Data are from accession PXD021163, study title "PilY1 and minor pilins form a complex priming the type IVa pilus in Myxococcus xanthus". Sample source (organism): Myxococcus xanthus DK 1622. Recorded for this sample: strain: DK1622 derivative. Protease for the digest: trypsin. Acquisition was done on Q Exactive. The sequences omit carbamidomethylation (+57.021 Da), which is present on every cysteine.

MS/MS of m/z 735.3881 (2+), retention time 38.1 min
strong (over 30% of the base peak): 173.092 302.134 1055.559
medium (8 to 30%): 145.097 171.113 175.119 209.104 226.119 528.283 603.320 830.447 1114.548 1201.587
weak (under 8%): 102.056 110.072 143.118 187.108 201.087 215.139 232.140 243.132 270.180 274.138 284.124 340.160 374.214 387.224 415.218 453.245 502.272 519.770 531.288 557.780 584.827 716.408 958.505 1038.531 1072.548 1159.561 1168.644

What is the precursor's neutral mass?
1468.762 Da; that is (m/z − 1.00728) times 2.

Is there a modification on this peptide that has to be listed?
No, none.

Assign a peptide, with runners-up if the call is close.
TAELPQNLTQAQR
P(correct): 0.99

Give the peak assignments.
- 102.056: immonium E
- 145.097: a2
- 173.092: b2
- 175.119: y1
- 201.087: int AE
- 215.139: int LT
- 226.119: int PQ
- 243.132: int EL
- 274.138: a3
- 284.124: b3-H2O
- 302.134: b3
- 340.160: int PQN
- 374.214: y3
- 387.224: a4
- 415.218: b4
- 453.245: int LPQN
- 502.272: y4
- 519.770: y9-NH3^2
- 528.283: y9^2
- 584.827: y10^2
- 603.320: y5
- 716.408: y6
- 830.447: y7
- 958.505: y8
- 1038.531: y9-NH3
- 1055.559: y9
- 1168.644: y10

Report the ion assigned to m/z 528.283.
The peak at m/z 528.283 is the ion y9^2, which here means the last 9 residues (PQNLTQAQR), charge 2+.

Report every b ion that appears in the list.
b2, b3 and b4.

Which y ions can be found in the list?
y1, y3, y4, y5, y6, y7, y8, y9 and y10.

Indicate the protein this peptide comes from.
6-phosphogluconate dehydrogenase, decarboxylating (gnd, Q1DDR1), residues 437 to 449.